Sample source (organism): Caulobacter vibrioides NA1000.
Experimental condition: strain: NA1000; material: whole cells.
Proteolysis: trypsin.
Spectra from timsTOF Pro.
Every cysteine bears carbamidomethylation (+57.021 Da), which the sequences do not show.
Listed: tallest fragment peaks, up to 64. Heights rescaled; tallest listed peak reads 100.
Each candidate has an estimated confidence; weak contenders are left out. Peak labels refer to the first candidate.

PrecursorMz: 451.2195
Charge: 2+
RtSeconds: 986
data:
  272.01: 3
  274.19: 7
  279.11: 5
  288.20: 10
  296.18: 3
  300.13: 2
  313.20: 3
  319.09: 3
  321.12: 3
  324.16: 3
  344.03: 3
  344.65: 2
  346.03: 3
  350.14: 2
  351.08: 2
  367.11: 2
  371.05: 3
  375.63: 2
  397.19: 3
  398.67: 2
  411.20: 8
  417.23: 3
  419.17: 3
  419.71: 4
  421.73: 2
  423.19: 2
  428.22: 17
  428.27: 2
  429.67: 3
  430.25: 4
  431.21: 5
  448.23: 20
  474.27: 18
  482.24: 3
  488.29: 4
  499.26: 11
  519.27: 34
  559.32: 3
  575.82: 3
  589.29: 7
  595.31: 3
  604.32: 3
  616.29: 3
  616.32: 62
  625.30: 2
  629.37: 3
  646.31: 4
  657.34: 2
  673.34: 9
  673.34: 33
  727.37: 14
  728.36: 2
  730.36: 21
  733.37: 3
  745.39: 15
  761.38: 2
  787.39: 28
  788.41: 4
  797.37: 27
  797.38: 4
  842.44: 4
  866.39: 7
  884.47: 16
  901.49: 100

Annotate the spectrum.
y2 +LR 288.20; y3 +C 448.23; y4 +A 519.27; y5 +P 616.32; y6 +G 673.34; y7 +G 730.36; y8 +G 787.39; y3-NH3 431.21

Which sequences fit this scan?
{"NGGGPACLR": 0.99}

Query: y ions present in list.
y2, y3, y4, y5, y6, y7 and y8.

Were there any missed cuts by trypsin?
None present.

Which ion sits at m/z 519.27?
You are looking at y4 at m/z 519.27, which corresponds to the last 4 residues (ACLR), charge 1+.

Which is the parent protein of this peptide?
N-succinylarginine dihydrolase 1 (astB1, Q9AAL4), residues 349 to 357 (other genes whose proteins hold it: 1).